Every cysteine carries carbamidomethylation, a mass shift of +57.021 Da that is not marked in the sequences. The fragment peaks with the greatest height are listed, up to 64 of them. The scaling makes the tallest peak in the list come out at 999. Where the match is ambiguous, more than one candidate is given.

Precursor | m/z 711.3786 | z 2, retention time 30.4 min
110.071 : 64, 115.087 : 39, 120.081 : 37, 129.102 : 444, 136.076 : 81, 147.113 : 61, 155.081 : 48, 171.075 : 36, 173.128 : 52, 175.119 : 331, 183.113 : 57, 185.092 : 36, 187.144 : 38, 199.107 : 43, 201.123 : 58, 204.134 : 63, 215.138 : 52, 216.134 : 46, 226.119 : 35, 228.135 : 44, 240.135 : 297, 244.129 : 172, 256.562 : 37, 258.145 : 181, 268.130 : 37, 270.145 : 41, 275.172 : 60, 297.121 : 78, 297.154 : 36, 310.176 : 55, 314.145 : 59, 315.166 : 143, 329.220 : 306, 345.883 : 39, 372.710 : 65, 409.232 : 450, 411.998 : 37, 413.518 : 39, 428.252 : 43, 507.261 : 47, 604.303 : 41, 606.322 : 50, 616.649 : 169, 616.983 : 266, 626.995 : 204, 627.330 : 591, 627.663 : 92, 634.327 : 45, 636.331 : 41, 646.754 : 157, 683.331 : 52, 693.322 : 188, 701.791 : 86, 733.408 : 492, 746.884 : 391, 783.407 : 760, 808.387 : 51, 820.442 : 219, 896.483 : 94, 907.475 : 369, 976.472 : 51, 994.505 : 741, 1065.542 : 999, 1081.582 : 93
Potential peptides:
1) LSGVASSSPNLPHR: near certain, 99%
Precursor mass error: +0.3 ppm
Cleavages seen: 9 of 13
Protein match: Phosphatidylinositol polyphosphate 5-phosphatase type IV (INPP5E, Q9NRR6)
Peak labels:
110.071 : 64 <imm H>, 115.087 : 39 <unassigned>, 120.081 : 37 <unassigned>, 129.102 : 444 <unassigned>, 136.076 : 81 <unassigned>, 147.113 : 61 <unassigned>, 155.081 : 48 <unassigned>, 171.075 : 36 <unassigned>, 173.128 : 52 <a2>, 175.119 : 331 <y1>, 183.113 : 57 <b2-H2O>, 185.092 : 36 <int(SP)>, 187.144 : 38 <unassigned>, 199.107 : 43 <unassigned>, 201.123 : 58 <b2>, 204.134 : 63 <unassigned>, 215.138 : 52 <unassigned>, 216.134 : 46 <unassigned>, 226.119 : 35 <int(SGV-H2O)>, 228.135 : 44 <int(NL)>, 240.135 : 297 <b3-H2O>, 244.129 : 172 <int(SGV)>, 256.562 : 37 <unassigned>, 258.145 : 181 <b3>, 268.130 : 37 <unassigned>, 270.145 : 41 <unassigned>, 275.172 : 60 <unassigned>, 297.121 : 78 <unassigned>, 297.154 : 36 <unassigned>, 310.176 : 55 <unassigned>, 314.145 : 59 <unassigned>, 315.166 : 143 <int(SGVA)>, 329.220 : 306 <unassigned>, 345.883 : 39 <unassigned>, 372.710 : 65 <unassigned>, 409.232 : 450 <y3>, 411.998 : 37 <unassigned>, 413.518 : 39 <unassigned>, 428.252 : 43 <b5>, 507.261 : 47 <unassigned>, 604.303 : 41 <unassigned>, 606.322 : 50 <unassigned>, 616.649 : 169 <unassigned>, 616.983 : 266 <unassigned>, 626.995 : 204 <unassigned>, 627.330 : 591 <unassigned>, 627.663 : 92 <unassigned>, 634.327 : 45 <unassigned>, 636.331 : 41 <unassigned>, 646.754 : 157 <unassigned>, 683.331 : 52 <unassigned>, 693.322 : 188 <unassigned>, 701.791 : 86 <unassigned>, 733.408 : 492 <y6>, 746.884 : 391 <unassigned>, 783.407 : 760 <unassigned>, 808.387 : 51 <unassigned>, 820.442 : 219 <y7>, 896.483 : 94 <unassigned>, 907.475 : 369 <y8>, 976.472 : 51 <unassigned>, 994.505 : 741 <y9>, 1065.542 : 999 <y10>, 1081.582 : 93 <unassigned>

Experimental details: Species of origin: Homo sapiens. The data were collected using HCD fragmentation.